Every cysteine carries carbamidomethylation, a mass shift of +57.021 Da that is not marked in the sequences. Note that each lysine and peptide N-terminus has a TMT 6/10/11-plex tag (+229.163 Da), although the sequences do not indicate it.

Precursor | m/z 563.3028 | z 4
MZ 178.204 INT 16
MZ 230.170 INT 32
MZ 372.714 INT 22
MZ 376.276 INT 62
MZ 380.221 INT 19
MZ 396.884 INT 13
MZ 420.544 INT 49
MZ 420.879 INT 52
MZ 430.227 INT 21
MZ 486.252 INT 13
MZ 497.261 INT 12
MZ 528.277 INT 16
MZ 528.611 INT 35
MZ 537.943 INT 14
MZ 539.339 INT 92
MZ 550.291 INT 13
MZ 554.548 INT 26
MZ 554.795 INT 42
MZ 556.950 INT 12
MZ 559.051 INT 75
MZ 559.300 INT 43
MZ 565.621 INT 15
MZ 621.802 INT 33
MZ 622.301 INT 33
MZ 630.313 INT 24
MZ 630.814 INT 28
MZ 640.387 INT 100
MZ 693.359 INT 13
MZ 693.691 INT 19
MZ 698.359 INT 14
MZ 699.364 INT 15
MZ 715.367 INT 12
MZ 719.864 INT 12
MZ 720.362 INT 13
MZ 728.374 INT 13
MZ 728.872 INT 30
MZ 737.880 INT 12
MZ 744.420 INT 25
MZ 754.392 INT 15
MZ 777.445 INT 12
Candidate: SVGRDDREDITHTYK
How sure: 0.99
Error: +0.7 ppm
Backbone bonds with an ion: 7 of 14
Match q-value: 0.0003
Taxon: Mus musculus
Peak assignments: y3 640.387, y2 539.339, precursor-NH3^4 559.051, y1 376.276, b9^3 iso1 420.879, b9^3 420.544, precursor-NH3^4 iso1 559.300, b9-NH3^2 iso1 622.301, b9-NH3^2 621.802, tag ion 230.170, b11-NH3^2 728.872, b9^2 iso1 630.814, b5 744.420, b9^2 630.313, b5^2 372.714, b6^2 430.227, y4-H2O^2 380.221, b11-H2O^2 728.374, y4 777.445

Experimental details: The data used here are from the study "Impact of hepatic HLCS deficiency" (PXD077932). Sample from Mus musculus. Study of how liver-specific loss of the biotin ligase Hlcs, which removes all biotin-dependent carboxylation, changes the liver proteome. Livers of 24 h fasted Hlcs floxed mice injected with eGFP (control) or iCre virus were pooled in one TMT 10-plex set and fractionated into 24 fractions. For digestion, trypsin was used. Fragmentation: HCD; instrument: Orbitrap Fusion Lumos.